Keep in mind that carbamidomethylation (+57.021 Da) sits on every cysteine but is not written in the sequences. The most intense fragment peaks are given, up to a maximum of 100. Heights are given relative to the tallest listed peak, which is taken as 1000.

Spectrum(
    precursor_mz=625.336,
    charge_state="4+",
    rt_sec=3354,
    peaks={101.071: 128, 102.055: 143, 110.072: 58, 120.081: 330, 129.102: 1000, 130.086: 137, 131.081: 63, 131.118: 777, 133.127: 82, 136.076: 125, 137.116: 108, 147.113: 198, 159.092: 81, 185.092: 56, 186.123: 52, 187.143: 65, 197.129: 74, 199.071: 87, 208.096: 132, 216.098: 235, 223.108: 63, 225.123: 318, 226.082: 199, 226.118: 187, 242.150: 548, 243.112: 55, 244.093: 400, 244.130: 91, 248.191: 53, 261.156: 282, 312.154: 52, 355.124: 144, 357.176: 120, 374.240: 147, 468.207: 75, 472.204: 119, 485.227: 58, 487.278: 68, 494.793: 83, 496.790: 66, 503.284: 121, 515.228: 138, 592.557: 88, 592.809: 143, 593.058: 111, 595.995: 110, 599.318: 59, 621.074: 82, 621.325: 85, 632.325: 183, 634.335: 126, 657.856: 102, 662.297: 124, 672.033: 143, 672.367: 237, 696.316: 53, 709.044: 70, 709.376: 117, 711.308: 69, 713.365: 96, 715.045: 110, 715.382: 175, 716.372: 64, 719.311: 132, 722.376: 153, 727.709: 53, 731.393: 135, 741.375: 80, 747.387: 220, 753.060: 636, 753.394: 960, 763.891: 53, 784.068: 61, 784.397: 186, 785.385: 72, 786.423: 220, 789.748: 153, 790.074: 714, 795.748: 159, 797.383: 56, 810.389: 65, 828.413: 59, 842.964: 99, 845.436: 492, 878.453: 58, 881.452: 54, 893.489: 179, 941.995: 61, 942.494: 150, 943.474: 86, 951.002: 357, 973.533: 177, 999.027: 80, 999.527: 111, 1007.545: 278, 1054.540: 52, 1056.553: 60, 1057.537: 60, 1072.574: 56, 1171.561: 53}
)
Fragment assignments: 147.113 (y1 +K), 261.156 (y2 +N), 131.081 (y2++), 374.240 (y3 +L), 503.284 (y4 +E), 632.325 (y5 +E), 731.393 (y6 +V), 845.436 (y7 +N), 973.533 (y8 +K), 657.856 (y11++ +NNL), 722.376 (y12++ +E), 786.423 (y13++ +K), 842.964 (y14++ +L), 893.489 (y15++ +T), 595.995 (y15+++), 951.002 (y16++ +D), 634.335 (y16+++), 1007.545 (y17++ +L), 672.033 (y17+++), 715.045 (y18+++ +E), 753.060 (y19+++ +N), 795.748 (y20+++ +Q), 242.150 (b2 +LQ), 592.809 (b10++), 129.102 (y1-H2O), 130.086 (y1-NH3), 244.130 (y2-NH3), 828.413 (y7-NH3), 713.365 (y12-H2O++), 941.995 (y16-H2O++), 942.494 (y16-NH3++), 999.027 (y17-NH3++), 225.123 (b2-NH3), 468.207 (b4-NH3), 696.316 (b6-NH3), 621.074 (p-NH3++++), 216.098 (internal-NE-CO), 226.082 (internal-NE-H2O), 244.093 (internal-NE), 357.176 (internal-NEL), 472.204 (internal-NELD), 101.071 (immonium Q), 102.055 (immonium E), 621.325 (p-NH3++++ iso1), 672.367 (y17+++ iso1), 715.382 (y18+++ iso1), 753.394 (y19+++ iso1), 999.527 (y17-NH3++ iso1)
Putative peptide: LQNELDTLKENNLKNVEELNK
Assignment confidence: 0.99
Theoretical neutral mass: 2497.3024 Da | Intensity explained: 63% | Species: Homo sapiens | Order not fixed by the main ion series: N11-L13

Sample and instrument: The sample was sourced from Homo sapiens. Recorded for this sample: extract: whole proteome; method: triplex SILAC (light/medium/heavy), basic reversed-phase fractionation, Q Exactive; silac mix: light lenalidomide 1 uM, medium lenalidomide 10 uM, heavy DMSO; fraction: 04. Protein cleavage by trypsin. Fragmentation | HCD.